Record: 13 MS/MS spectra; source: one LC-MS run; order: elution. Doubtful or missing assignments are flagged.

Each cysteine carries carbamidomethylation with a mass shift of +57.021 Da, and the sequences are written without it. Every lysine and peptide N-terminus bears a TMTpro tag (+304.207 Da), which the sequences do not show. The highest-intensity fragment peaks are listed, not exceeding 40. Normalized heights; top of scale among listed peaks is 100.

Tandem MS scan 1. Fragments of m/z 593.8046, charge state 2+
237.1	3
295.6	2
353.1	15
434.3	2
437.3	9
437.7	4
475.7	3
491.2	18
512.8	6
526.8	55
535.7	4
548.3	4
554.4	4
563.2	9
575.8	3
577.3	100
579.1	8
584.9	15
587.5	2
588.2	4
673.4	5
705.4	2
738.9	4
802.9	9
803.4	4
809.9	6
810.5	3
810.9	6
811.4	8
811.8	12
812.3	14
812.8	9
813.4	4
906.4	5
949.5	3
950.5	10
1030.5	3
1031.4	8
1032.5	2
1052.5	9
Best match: not identified
Neutral mass: 1185.595 Da

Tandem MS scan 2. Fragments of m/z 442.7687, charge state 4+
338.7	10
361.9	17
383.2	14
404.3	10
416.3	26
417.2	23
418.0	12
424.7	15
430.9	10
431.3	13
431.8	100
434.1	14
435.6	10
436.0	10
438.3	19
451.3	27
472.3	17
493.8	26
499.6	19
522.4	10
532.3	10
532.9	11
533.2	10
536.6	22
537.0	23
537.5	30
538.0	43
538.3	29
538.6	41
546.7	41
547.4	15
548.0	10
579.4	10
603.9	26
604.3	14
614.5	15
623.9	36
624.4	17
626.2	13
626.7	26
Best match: RTPSTRPPVLSPR 30%
Neutral mass: 1767.046 Da
Labelled peaks:
* 472.3 = y4
* 603.9 = y11++

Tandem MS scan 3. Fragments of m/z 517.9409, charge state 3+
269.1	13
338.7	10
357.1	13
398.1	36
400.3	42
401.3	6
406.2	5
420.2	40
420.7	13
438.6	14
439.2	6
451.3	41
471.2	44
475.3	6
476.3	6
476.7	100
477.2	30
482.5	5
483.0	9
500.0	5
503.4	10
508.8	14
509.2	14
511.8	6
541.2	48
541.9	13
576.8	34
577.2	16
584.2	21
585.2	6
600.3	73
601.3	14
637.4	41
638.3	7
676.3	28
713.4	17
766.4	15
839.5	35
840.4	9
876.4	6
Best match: EGGQYLEAPQR 50% / ADGQYLEAPQR 35%
Different peptides fit this precursor.
Neutral mass: 1550.801 Da
Labelled peaks for the first candidate:
* 338.7 = b4++
* 357.1 = y6++
* 400.3 = y3
* 401.3 = y3 M+1
* 406.2 = a1
* 420.2 = b5++
* 438.6 = y7++
* 471.2 = y4
* 476.7 = b6++
* 541.2 = b7++
* 576.8 = b8++
* 600.3 = y5
* 601.3 = y5 M+1
* 676.3 = b4
* 713.4 = y6
* 839.5 = b5
* 840.4 = b5 M+1
* 876.4 = y7

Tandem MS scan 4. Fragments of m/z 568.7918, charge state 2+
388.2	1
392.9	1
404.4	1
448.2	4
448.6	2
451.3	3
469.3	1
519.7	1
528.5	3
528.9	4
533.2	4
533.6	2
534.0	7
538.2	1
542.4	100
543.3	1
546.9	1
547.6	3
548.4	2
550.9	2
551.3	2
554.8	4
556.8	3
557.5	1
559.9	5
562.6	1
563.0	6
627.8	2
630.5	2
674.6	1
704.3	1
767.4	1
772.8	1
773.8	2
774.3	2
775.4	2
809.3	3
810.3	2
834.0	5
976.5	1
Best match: unknown
Neutral mass: 1135.569 Da

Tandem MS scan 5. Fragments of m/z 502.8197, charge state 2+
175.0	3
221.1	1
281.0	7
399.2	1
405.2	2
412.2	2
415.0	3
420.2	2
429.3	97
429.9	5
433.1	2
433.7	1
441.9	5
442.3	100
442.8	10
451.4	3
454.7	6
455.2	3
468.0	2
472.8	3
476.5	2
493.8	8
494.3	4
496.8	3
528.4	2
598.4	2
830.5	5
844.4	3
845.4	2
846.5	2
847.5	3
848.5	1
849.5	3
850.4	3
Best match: unassigned
Neutral mass: 1003.625 Da

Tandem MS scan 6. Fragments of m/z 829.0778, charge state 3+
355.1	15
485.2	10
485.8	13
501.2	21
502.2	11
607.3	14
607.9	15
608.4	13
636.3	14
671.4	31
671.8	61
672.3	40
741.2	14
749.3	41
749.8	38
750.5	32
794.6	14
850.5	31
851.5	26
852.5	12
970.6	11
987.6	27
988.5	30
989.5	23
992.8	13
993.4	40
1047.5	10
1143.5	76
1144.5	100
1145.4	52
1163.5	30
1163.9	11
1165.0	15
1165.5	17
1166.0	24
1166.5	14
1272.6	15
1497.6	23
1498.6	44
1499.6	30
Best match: no reliable match
Neutral mass: 2484.212 Da

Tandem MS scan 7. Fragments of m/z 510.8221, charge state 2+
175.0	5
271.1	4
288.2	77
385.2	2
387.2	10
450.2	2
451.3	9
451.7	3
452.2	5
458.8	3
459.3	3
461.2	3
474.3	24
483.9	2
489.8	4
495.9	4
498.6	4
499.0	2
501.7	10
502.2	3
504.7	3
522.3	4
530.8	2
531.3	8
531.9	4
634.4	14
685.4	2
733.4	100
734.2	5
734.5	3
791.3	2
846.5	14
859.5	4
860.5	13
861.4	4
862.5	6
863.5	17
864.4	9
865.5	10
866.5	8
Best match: unassigned
Neutral mass: 1019.630 Da

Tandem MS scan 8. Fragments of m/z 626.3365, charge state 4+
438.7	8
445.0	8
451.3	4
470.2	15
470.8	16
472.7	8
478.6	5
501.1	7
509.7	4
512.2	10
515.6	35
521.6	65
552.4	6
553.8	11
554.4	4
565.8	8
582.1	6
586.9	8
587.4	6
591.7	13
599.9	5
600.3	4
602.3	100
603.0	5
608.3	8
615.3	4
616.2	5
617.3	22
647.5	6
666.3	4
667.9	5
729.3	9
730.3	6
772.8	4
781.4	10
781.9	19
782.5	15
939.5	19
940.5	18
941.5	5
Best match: no reliable match
Neutral mass: 2501.317 Da

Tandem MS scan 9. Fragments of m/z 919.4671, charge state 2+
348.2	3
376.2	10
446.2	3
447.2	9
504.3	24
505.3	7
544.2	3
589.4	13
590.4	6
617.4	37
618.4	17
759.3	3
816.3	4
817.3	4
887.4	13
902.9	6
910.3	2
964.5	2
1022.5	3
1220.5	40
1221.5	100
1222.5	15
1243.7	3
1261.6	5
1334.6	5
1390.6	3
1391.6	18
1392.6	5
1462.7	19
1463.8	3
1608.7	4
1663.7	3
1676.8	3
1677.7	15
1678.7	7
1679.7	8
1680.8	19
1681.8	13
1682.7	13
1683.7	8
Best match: unknown
Neutral mass: 1836.920 Da

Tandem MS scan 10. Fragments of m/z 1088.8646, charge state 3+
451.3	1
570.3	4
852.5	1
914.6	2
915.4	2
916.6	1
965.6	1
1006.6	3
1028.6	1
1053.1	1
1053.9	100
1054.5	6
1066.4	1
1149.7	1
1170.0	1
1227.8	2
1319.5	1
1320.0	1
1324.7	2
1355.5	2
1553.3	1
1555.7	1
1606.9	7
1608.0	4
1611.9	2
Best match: none found
Neutral mass: 3263.572 Da

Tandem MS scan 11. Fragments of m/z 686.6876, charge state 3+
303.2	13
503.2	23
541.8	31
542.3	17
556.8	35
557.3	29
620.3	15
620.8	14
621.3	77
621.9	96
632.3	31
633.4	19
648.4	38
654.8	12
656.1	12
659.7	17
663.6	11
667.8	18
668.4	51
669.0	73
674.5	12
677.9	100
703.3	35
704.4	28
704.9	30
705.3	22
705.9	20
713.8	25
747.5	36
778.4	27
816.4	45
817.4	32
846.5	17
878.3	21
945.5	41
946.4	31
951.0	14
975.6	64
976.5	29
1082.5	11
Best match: unknown
Neutral mass: 2057.041 Da

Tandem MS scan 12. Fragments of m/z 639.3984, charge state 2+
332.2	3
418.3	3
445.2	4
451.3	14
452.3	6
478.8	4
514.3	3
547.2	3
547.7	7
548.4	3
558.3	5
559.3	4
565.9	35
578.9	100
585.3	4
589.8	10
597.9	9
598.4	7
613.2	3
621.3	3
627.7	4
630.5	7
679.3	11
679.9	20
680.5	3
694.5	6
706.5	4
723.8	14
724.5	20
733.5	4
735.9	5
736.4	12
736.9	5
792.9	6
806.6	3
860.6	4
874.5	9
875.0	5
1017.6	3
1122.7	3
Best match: no confident match
Neutral mass: 1276.782 Da

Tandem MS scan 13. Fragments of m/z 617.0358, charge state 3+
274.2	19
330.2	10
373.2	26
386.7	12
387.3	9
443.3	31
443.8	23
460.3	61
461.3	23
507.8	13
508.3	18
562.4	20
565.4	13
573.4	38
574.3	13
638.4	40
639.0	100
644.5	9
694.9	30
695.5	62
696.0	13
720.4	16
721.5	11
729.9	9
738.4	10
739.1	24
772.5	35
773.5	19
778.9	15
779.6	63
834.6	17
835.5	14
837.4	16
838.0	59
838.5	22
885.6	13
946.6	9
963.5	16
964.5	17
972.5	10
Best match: no confident match
Neutral mass: 1848.086 Da

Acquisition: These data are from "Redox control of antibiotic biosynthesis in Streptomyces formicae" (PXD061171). This one is from Streptomyces formicae. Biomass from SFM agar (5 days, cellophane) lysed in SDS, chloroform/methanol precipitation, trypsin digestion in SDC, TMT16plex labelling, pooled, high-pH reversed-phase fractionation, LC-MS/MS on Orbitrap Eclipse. The sample: material: whole-cell biomass; medium: SFM agar; time: 5 days growth. The digestion used trypsin. Note that the data were acquired on Orbitrap Eclipse with CID fragmentation. Fragment m/z values are accurate only to about 0.5.